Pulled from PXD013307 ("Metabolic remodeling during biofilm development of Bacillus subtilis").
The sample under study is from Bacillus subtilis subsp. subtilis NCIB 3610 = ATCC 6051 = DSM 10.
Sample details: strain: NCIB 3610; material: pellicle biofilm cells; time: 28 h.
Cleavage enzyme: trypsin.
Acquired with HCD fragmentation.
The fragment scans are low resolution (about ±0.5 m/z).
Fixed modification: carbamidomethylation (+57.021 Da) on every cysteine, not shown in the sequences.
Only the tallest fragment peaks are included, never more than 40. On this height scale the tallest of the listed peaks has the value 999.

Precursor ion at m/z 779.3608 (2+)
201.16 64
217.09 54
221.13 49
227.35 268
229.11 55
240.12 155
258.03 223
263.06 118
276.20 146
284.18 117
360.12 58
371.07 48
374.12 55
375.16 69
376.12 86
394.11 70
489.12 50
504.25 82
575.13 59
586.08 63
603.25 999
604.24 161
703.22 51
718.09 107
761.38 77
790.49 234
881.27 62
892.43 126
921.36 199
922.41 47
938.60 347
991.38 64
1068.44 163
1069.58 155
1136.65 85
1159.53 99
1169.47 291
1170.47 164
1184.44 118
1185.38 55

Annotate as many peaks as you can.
[(276.20, "y2"), (375.16, "y3"), (603.25, "y5"), (718.09, "y6"), (881.27, "y7"), (938.60, "y8"), (1184.44, "y10"), (227.35, "b2"), (374.12, "b3"), (258.03, "y2-H2O"), (921.36, "y8-NH3"), (604.24, "y5 isotope"), (922.41, "y8-NH3 isotope"), (1185.38, "y10 isotope")]

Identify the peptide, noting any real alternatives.
ILM[Oxidation]DMGYDPMVTR (prob. 99%)

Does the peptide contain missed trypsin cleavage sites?
No missed sites.

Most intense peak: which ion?
That peak, m/z 603.25, is y5: the last 5 residues (PMVTR), charge 1+.

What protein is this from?
Aspartokinase 1 (dapG, Q04795), residues 325 to 337; number of other genes with the same peptide: 1.

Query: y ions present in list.
y2, y3, y5, y6, y7, y8 and y10.